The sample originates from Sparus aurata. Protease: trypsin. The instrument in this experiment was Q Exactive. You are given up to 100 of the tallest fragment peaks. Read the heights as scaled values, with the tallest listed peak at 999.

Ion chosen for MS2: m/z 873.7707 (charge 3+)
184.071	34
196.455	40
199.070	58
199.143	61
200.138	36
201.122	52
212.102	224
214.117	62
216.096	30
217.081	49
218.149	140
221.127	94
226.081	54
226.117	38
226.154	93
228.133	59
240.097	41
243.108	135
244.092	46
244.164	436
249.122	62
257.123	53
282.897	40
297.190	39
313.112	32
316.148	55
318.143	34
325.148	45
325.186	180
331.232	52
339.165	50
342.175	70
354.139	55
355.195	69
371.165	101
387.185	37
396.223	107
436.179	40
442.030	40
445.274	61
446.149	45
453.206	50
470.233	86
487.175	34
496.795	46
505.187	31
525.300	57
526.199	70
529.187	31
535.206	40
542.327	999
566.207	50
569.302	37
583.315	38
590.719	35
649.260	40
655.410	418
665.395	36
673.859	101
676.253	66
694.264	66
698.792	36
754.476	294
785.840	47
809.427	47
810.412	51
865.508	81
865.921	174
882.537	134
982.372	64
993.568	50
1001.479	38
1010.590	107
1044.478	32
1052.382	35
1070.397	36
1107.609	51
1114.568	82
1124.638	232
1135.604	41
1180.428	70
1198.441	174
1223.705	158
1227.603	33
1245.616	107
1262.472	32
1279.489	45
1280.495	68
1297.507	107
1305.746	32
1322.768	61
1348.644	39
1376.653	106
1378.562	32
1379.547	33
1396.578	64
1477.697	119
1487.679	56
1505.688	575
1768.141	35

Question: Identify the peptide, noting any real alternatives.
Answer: FTSDDGASSNSEVVVNQQVLPNIAK (99%)

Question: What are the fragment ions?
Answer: 199.07 is int SE-H2O, 199.14 is int VV, 200.14 is y2-H2O, 201.12 is y2-NH3, 212.10 is int PN, 214.12 is int VN, 216.10 is int GAS, 217.08 is int SE, 218.15 is y2, 221.13 is a2, 228.13 is int QV, 243.11 is int NQ, 244.09 is int DGA, 249.12 is b2, 257.12 is int QQ, 316.15 is int SEV, 318.14 is b3-H2O, 325.19 is int LPN, 331.23 is y3, 342.18 is int VNQ, 371.17 is int NQQ, 396.22 is int PNIA, 445.27 is y4, 470.23 is int VNQQ, 525.30 is y5-NH3, 542.33 is y5, 566.21 is b5, 655.41 is y6, 676.25 is b7-H2O, 694.26 is b7, 754.48 is y7, 865.51 is y8-NH3, 882.54 is y8, 982.37 is b10, 993.57 is y9-NH3, 1010.59 is y9, 1052.38 is b11-NH3, 1107.61 is y10-NH3, 1124.64 is y10, 1180.43 is b12-H2O, 1198.44 is b12, 1223.71 is y11, 1227.60 is y24-H2O++, 1279.49 is b13-H2O, 1280.50 is b13-NH3, 1297.51 is b13, 1305.75 is y12-NH3, 1322.77 is y12, 1378.56 is b14-H2O, 1379.55 is b14-NH3, 1396.58 is b14

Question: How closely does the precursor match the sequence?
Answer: m/z calculated: 873.7681. Resulting error: +3.0 ppm.

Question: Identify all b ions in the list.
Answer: b2, b5, b7, b10, b12, b13 and b14.

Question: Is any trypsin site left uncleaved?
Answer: None present.